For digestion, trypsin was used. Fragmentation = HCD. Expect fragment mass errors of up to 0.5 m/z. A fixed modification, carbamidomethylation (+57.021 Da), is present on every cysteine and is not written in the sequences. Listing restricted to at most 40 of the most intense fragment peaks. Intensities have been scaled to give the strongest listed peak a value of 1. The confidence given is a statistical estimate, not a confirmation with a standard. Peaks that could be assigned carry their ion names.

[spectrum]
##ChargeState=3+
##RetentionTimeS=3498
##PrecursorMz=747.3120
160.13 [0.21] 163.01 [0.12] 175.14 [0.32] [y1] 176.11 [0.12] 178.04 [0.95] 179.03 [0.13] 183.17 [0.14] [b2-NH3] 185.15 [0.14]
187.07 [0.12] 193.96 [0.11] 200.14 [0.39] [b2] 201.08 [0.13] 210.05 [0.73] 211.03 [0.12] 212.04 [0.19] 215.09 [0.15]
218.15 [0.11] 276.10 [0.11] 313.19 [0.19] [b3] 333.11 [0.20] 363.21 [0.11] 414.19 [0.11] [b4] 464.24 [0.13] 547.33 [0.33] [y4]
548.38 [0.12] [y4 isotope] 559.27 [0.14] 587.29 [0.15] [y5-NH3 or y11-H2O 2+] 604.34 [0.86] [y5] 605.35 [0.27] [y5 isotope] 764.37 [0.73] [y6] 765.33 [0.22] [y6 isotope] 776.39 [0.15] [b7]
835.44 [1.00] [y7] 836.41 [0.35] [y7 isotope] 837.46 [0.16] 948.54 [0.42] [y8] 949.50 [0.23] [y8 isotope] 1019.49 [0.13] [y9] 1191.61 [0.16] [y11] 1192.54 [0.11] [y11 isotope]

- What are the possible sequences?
  AQLTSCDLCGDALACGPCDR - confident

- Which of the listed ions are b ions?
  b2, b3, b4 and b7.

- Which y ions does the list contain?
  y1, y4, y5, y6, y7, y8, y9 and y11.